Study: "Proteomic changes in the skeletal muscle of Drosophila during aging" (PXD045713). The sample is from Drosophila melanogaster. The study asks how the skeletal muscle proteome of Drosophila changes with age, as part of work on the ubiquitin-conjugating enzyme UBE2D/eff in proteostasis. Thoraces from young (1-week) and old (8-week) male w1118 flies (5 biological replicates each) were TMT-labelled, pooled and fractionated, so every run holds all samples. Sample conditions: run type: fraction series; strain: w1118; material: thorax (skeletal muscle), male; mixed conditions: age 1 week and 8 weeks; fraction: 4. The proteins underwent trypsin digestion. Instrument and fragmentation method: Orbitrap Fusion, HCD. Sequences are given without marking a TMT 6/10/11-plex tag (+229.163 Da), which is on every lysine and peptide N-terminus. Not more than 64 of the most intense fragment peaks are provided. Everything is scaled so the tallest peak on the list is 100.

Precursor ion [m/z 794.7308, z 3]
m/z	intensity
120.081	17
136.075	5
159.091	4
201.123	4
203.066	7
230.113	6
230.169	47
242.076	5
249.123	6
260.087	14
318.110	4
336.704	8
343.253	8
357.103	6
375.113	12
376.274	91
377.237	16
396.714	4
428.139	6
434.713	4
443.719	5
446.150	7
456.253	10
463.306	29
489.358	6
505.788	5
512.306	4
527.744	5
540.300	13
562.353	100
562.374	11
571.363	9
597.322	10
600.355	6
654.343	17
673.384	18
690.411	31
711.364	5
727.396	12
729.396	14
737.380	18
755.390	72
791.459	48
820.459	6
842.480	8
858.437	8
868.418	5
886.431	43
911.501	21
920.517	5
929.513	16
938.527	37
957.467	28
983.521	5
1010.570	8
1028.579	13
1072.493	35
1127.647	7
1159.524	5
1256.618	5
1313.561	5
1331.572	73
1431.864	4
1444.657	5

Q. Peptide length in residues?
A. Residue count: 17.

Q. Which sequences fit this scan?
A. FYGGTMADSGDIFTQWK
Confidence: 99%

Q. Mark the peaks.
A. {"y2": 562.353, "y1": 376.274, "b11": 1331.572, "b5": 755.390, "y4": 791.459, "whole tag": 230.169, "b6": 886.431, "y5": 938.527, "b8": 1072.493, "y3": 690.411, "b7": 957.467, "b5-H2O": 737.380, "y3-NH3": 673.384, "b4": 654.343, "imm F": 120.081, "b1": 377.237, "internal-DSG": 260.087, "b2": 540.300, "internal-DSGD": 375.113, "a5": 727.396, "b3": 597.322, "a6": 858.437, "internal-DS": 203.066, "internal-TQ": 230.113, "internal-FT": 249.123, "b11-H2O": 1313.561, "internal-DSG-H2O": 242.076, "b12": 1444.657, "b6-H2O": 868.418, "y5-H2O": 920.517, "imm Y": 136.075, "b9": 1159.524, "internal-MAD": 318.110, "imm W": 159.091, "a2": 512.306}
Likely co-fragmented peptide: LEQELSVVASDYEEVSK, 3+, precursor 795.09. Ions: y2 463.306, y3 562.374, b3 600.355, b4 729.396, y5 820.459, b5 842.480, b6 929.513, y6 983.521, b7 1028.579, b8 1127.647, y9 1256.618